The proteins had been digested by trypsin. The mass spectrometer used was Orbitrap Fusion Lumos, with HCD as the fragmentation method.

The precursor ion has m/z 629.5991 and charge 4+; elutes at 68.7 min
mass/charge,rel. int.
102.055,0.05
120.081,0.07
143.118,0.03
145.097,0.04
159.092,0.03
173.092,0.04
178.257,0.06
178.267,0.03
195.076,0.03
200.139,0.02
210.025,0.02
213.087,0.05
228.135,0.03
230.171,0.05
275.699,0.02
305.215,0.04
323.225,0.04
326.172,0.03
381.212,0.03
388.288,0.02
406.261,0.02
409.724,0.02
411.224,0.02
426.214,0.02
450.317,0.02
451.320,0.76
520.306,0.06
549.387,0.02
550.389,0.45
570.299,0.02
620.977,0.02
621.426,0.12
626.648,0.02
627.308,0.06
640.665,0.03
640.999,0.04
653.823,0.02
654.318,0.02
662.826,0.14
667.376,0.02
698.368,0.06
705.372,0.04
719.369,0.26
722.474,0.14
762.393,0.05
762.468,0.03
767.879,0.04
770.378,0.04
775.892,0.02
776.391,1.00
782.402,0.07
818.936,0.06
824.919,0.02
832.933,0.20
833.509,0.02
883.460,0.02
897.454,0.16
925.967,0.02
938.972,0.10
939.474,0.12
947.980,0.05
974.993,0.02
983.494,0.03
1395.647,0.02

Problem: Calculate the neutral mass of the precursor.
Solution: Subtract 1.00728 from the m/z and multiply the result by 4: 2514.367 Da.

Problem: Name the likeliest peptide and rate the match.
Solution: (tmtpro)-TNFDAERDALNIETAVK(tmtpro)
Chance of being right: 0.99

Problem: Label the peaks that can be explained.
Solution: y1 (451.32) | y2 (550.39) | y2^2 (275.70) | y3 (621.43) | y4 (722.47) | b1 (406.26) | b2 (520.31) | b3 (667.38) | b4 (782.40) | b8^2 (627.31) | b9^2 (662.83) | b10^2 (719.37) | b11^2 (776.39) | b12^2 (832.93) | b13^2 (897.45) | b14^2 (947.98) | b15^2 (983.49) | y5-H2O (833.51) | b9-H2O^2 (653.82) | b9-NH3^2 (654.32) | b11-NH3^2 (767.88) | b14-H2O^2 (938.97) | TA-CO internal (145.10) | TA internal (173.09) | LN-CO internal (200.14) | LN internal (228.14) | imm. E (102.06) | imm. F (120.08) | intact tag (305.22) | b14-H2O^2 isotope (939.47)

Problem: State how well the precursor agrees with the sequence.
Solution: By calculation the m/z is 629.5967, which means an error of +3.9 ppm.